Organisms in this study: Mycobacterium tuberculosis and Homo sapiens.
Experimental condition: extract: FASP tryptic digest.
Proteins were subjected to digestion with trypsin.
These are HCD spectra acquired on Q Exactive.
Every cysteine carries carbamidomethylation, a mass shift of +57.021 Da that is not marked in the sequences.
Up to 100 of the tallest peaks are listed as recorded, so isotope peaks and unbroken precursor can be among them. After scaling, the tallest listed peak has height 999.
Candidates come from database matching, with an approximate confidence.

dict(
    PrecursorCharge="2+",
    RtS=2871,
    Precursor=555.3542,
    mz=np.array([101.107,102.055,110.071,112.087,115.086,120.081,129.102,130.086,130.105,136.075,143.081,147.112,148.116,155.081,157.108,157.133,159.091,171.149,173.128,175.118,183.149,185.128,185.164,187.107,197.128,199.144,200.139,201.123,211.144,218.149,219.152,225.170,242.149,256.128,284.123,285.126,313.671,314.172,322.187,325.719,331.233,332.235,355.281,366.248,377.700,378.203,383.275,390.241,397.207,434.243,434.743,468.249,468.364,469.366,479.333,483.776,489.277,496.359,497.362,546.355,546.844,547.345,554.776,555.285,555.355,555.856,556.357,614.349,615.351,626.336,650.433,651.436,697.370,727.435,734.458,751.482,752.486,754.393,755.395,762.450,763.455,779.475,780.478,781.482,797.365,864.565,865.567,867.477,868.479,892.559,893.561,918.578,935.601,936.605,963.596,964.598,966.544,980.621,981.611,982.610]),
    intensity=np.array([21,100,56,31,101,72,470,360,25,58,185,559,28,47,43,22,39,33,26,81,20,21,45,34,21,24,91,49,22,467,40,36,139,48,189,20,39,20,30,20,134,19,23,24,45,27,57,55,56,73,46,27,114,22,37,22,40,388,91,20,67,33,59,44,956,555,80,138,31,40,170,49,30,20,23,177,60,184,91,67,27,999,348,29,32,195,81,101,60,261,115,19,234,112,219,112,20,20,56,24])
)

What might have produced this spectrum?
RLLLPGELAK
Match confidence: 0.99

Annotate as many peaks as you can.
147.112 y1 | 218.149 y2 | 331.233 y3 | 614.349 y6 | 727.435 y7 | 383.275 b3 | 496.359 b4 | 650.433 b6 | 325.719 b6++ | 779.475 b7 | 390.241 b7++ | 892.559 b8 | 963.596 b9 | 129.102 y1-H2O | 130.086 y1-NH3 | 200.139 y2-H2O | 201.123 y2-NH3 | 366.248 b3-NH3 | 479.333 b4-NH3 | 762.450 b7-NH3 | 355.281 a3 | 468.364 a4 | 751.482 a7 | 864.565 a8 | 935.601 a9 | 546.844 p-NH3++ | 555.355 p++ | 155.081 internal-PG | 157.133 internal-LA-CO | 183.149 internal-LP-CO | 185.128 internal-LA | 211.144 internal-LP | 284.123 internal-PGE | 314.172 internal-ELA | 397.207 internal-LPGE | 101.107 Imm-K | 102.055 Imm-E | 112.087 Imm-R-NH3 | 130.105 y1-H2O isotope | 148.116 y1 isotope | 219.152 y2 isotope | 285.126 internal-PGE isotope | 332.235 y3 isotope | 469.366 a4 isotope | 497.362 b4 isotope | 547.345 p-NH3++ isotope | 555.856 p++ isotope | 556.357 p++ 2nd isotope | 615.351 y6 isotope | 651.436 b6 isotope | 752.486 a7 isotope | 763.455 b7-NH3 isotope | 780.478 b7 isotope | 781.482 b7 2nd isotope | 865.567 a8 isotope | 893.561 b8 isotope | 936.605 a9 isotope | 964.598 b9 isotope

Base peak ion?
Assignment for m/z 779.475: b7, i.e. the first 7 residues (RLLLPGE), charge 1+.

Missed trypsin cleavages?
1; cleavage was missed after R1.

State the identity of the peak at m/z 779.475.
The m/z 779.475 peak is b7, meaning the first 7 residues (RLLLPGE), charge 1+.